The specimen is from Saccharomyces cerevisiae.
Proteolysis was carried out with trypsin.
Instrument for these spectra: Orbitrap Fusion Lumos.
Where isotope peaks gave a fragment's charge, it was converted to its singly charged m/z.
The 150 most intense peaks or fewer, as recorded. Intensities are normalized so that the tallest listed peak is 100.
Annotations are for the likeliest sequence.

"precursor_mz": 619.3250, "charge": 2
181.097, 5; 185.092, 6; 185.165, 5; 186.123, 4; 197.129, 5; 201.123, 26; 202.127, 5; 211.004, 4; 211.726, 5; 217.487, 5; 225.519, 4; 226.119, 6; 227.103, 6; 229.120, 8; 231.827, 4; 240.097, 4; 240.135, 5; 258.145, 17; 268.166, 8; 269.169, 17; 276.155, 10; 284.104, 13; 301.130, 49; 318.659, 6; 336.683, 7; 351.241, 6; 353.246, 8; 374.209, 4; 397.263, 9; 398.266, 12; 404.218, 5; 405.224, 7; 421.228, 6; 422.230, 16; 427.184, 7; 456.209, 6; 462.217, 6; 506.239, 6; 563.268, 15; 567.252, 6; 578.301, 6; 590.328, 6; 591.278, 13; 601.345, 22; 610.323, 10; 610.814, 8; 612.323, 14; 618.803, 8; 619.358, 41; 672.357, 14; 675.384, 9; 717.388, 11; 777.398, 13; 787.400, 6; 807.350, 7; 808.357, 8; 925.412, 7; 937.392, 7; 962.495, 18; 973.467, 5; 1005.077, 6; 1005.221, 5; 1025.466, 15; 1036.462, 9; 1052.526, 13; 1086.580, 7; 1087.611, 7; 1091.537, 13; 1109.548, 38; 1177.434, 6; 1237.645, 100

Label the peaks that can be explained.
276.155 -> y2 +EK, 462.217 -> y4 +GE, 563.268 -> y5 +T, 777.398 -> y7 +TI, 1052.526 -> y9 +FQ, 1109.548 -> y10 +G, 186.123 -> b2 +KG, 675.384 -> b6, 962.495 -> b9 +TGE, 1091.537 -> b10 +E, 258.145 -> y2-18, 610.323 -> parent-18^2, 610.814 -> parent-17^2, 1237.645 -> parent

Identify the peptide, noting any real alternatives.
{"KGFQTITGEEK": "99%"}